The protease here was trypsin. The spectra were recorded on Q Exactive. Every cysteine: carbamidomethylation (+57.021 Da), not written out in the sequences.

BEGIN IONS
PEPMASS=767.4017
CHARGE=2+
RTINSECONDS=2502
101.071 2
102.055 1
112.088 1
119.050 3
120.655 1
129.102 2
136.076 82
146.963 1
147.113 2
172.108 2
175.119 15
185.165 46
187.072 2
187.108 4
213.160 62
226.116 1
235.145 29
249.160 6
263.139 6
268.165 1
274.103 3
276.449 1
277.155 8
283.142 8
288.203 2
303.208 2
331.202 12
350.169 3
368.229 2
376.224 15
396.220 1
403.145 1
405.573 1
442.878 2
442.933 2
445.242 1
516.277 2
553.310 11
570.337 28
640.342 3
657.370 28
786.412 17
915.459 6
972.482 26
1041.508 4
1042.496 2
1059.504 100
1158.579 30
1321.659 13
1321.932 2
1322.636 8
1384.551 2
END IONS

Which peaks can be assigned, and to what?
mz,ion
175.119,y1
288.203,y2
570.337,y5
657.370,y6
786.412,y7
915.459,y8
972.482,y9
1059.504,y10
1158.579,y11
213.160,b2
376.224,b3
553.310,y5-NH3
640.342,y6-NH3
1041.508,y10-H2O
185.165,a2
187.072,internal GE
187.108,internal VS
235.145,internal YV-CO
249.160,internal LY-CO
263.139,internal YV
274.103,internal SGE
277.155,internal LY
283.142,internal PGQ
350.169,internal YVS
403.145,internal SGEE
101.071,immonium Q
102.055,immonium E
112.088,immonium R-NH3
136.076,immonium Y

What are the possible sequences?
VLYVSGEESPGQIR
Posterior probability: 0.99

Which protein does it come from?
DNA repair protein RadA (radA, A0A0B7GSC9, Treponema phagedenis), residues 121 to 134.